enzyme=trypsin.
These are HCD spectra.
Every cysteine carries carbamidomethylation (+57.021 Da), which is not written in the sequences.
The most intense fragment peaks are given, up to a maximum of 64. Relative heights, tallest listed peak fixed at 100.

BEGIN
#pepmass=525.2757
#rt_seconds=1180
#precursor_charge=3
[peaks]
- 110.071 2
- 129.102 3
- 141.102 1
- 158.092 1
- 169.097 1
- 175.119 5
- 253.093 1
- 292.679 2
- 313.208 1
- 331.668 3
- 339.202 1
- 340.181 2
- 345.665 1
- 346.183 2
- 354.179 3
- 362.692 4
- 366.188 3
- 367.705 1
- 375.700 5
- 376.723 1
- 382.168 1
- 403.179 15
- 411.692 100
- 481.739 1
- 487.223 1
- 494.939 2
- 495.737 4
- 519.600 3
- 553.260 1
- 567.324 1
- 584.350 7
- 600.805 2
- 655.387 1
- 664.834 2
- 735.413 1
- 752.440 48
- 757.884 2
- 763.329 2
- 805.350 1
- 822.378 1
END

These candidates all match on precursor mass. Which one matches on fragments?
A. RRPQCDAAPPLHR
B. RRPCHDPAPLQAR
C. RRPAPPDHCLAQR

Result: B, RRPCHDPAPLQAR. b and y ion matches: 2 for A, 13 for B and 3 for C.

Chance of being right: 0.99
What each peak is:
- 110.071: H immonium
- 141.102: PA-CO internal
- 158.092: y1-NH3
- 169.097: PA internal
- 175.119: y1
- 253.093: HD internal
- 292.679: y5 2+
- 313.208: b2
- 339.202: PLQ internal
- 345.665: b5-NH3 2+
- 354.179: b5 2+
- 376.723: y7 2+
- 403.179: b6-NH3 2+
- 411.692: b6 2+
- 487.223: b8-NH3 2+
- 495.737: b8 2+
- 519.600: p-NH3 3+
- 553.260: b4-NH3
- 567.324: y5-NH3
- 584.350: y5
- 600.805: b10 2+
- 655.387: y6
- 664.834: b11 2+
- 735.413: y7-NH3
- 752.440: y7
- 805.350: b6-NH3
- 822.378: b6